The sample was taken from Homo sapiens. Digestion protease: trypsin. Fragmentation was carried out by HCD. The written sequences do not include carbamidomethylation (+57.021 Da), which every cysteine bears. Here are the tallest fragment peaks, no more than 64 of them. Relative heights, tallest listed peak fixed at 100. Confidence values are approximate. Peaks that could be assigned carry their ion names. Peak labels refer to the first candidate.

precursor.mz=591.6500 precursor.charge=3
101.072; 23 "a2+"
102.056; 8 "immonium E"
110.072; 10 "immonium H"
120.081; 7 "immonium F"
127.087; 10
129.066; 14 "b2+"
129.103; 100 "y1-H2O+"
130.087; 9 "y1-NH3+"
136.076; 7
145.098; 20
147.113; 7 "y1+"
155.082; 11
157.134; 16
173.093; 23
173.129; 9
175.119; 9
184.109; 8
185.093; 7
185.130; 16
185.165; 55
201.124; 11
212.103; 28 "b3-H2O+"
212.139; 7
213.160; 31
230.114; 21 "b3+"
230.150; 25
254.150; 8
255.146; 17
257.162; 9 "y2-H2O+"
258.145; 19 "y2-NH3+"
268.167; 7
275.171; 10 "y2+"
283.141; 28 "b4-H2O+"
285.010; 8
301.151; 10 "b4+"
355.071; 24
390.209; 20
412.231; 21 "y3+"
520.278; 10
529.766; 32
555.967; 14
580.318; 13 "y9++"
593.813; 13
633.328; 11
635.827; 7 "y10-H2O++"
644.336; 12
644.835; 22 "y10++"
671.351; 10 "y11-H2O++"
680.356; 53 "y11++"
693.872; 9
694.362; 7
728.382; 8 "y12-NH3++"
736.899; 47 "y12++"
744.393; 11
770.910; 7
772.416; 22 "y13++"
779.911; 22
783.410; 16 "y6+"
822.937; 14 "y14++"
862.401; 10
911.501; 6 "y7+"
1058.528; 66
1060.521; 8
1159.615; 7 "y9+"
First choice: GATAIAETFKNEKHQK - 0.99
Mods: none; Molecular formula: C77H125N23O25; Monoisotopic mass: 1771.9217 Da; Matched intensity: 49%; Backbone bonds with an ion: 11 of 15; Organism: Homo sapiens